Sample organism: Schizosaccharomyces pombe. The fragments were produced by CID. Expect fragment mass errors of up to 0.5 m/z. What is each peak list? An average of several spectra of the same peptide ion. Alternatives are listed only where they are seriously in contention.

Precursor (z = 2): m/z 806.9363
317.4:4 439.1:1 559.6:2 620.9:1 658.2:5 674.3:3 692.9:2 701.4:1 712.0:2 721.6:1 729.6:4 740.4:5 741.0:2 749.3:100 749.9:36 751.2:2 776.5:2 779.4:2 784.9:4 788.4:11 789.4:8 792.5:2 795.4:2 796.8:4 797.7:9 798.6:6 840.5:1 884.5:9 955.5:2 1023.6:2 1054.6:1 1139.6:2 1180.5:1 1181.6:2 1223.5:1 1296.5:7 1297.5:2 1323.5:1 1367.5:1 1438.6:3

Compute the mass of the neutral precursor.
Neutral mass: 1611.858 Da; formula: (m/z − 1.00728) × 2.

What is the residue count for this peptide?
15 residues in total.

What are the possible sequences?
- DGTVTVRPEVLEAAR, 0.99

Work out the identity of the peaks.
317.4 is y3, 658.2 is y6, 729.6 is b7, 740.4 is y14-H2O²⁺, 749.3 is y14²⁺, 797.7 is precursor-H2O²⁺, 884.5 is y8, 955.5 is b9, 1023.6 is y9-NH3, 1054.6 is b10, 1296.5 is b12, 1297.5 is b12 13C, 1438.6 is b14

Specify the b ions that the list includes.
b7, b9, b10, b12 and b14.